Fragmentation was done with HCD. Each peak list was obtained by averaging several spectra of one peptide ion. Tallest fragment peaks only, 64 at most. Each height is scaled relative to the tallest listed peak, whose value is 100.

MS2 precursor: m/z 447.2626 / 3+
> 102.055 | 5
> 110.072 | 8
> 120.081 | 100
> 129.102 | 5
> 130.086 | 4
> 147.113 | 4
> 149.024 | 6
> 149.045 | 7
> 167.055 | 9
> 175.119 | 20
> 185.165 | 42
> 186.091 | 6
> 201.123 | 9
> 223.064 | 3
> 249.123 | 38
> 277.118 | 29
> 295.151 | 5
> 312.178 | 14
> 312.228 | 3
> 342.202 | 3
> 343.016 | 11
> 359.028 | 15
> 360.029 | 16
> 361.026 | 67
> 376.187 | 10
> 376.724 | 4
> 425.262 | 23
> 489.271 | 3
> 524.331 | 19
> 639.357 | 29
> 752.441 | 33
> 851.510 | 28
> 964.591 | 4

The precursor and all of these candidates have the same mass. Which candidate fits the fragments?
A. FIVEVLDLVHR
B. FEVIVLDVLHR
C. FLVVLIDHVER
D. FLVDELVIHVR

The answer is B. Matched b and y ions: 8 for A, 12 for B, 1 for C and 2 for D.

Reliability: almost certain
Interpreted peaks: Imm-E = 102.06; Imm-H = 110.07; Imm-F = 120.08; y1 = 175.12; a2 = 249.12; b2 = 277.12; y2-NH3 = 295.15; y2 = 312.18; int. VIV = 312.23; int. EVI = 342.20; b3 = 376.19; y6(2+) = 376.72; y3 = 425.26; b4 = 489.27; y4 = 524.33; y5 = 639.36; y6 = 752.44; y7 = 851.51; y8 = 964.59